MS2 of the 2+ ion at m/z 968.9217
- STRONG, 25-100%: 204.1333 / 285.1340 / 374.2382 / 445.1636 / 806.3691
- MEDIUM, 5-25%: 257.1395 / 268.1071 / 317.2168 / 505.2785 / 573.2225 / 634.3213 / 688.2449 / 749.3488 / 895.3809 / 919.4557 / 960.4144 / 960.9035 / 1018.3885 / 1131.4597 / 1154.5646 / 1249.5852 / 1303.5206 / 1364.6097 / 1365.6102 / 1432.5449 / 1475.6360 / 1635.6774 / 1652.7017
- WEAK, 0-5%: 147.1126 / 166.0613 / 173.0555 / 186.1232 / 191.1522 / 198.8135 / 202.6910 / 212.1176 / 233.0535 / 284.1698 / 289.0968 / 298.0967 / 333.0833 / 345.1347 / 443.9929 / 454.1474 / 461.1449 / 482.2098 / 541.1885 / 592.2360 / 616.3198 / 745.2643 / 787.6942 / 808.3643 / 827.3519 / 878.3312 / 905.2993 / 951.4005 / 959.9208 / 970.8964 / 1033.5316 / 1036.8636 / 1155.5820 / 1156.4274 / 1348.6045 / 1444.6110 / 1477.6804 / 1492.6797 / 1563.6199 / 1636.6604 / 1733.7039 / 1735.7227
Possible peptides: {"FHC(cam)QN(deam)GC(cam)ILGDEMGLGK": 0.99}
Mods: carbamidomethylation on C3, deamidation on N5 and carbamidomethylation on C7
Theoretical neutral mass: 1935.8277 Da
Precursor mass error: +0.6 ppm
Intensity explained: 82%
Species: Homo sapiens
Observed mass: 1935.829 Da
Residues whose order the peaks leave open: none
Matched peaks: y(1) at 147.1126 | int(N(deam)G) at 173.0555 | y(2)-H2O at 186.1232 | y(2) at 204.1333 | a(2) at 257.1395 | b(2) at 285.1340 | int(C(cam)Q) at 289.0968 | int(HC(cam)) at 298.0967 | y(3) at 317.2168 | int(N(deam)GC(cam)) at 333.0833 | y(4) at 374.2382 | b(3) at 445.1636 | int(C(cam)QN(deam)G) at 461.1449 | y(5) at 505.2785 | b(4) at 573.2225 | y(6) at 634.3213 | b(5) at 688.2449 | b(6) at 745.2643 | y(7) at 749.3488 | y(8) at 806.3691 | y(16)²⁺ at 895.3809 | b(7) at 905.2993 | y(9) at 919.4557 | parent-H2O²⁺ at 959.9208 | parent-NH3²⁺ at 960.4144 | b(8) at 1018.3885 | b(9) at 1131.4597 | y(12) at 1249.5852 | b(11) at 1303.5206 | y(13) at 1364.6097 | y(13)+i at 1365.6102 | b(12) at 1432.5449 | y(14)-NH3 at 1475.6360 | y(14) at 1492.6797 | y(15)-NH3 at 1635.6774 | y(15) at 1652.7017 | b(15) at 1733.7039

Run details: Material from Homo sapiens was analysed. The sample: strain: K562; treatment: none (nuclear proteome); extract: nuclear extract, FASP digest; method: label-free, SAX fractionation; fraction: SAX pH 4. Protease: trypsin. MS/MS fragmentation: HCD.